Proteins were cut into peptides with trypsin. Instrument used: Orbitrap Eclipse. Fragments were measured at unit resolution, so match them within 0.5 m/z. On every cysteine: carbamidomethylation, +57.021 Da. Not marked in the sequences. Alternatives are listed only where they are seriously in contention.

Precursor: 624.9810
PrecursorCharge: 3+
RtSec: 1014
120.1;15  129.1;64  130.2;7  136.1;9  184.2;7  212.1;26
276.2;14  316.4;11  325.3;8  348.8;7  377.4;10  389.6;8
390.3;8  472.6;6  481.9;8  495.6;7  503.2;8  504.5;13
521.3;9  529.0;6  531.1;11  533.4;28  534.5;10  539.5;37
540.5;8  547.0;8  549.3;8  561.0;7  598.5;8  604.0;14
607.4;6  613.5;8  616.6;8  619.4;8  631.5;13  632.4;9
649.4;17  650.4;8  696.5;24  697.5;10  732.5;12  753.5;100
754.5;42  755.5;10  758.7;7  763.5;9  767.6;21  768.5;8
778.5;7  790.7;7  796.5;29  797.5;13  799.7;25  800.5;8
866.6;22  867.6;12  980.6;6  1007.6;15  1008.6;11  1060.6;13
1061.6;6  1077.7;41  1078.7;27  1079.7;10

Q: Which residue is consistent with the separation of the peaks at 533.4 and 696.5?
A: The peaks are 163.1 apart, matching tyrosine (Y) with residue mass 163.1.

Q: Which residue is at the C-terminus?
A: K, that is, lysine.

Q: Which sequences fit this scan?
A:
* FKGTNTM(ox)PNIGYGSNKK [99%]

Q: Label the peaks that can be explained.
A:
533.4 → y5
696.5 → y6
348.8 → y6^2+
753.5 → y7
377.4 → y7^2+
866.6 → y8
980.6 → y9
1077.7 → y10
539.5 → y10^2+
799.7 → y15^2+
276.2 → b2
649.4 → b6
325.3 → b6^2+
796.5 → b7
1007.6 → b9
504.5 → b9^2+
561.0 → b10^2+
129.1 → y1-H2O
481.9 → y9-H2O^2+
1060.6 → y10-NH3
604.0 → y11-H2O^2+
790.7 → y15-H2O^2+
631.5 → b6-H2O
778.5 → b7-H2O
619.4 → p-H2O^3+
136.1 → immonium Y
534.5 → y5 isotope
650.4 → b6 isotope
697.5 → y6 isotope
754.5 → y7 isotope
797.5 → b7 isotope
867.6 → y8 isotope
1008.6 → b9 isotope
1061.6 → y10-NH3 isotope
1078.7 → y10 isotope

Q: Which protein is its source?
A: Ribosomal protein RPL32 (RPL32, A0A125YTP4), residues 48 to 64.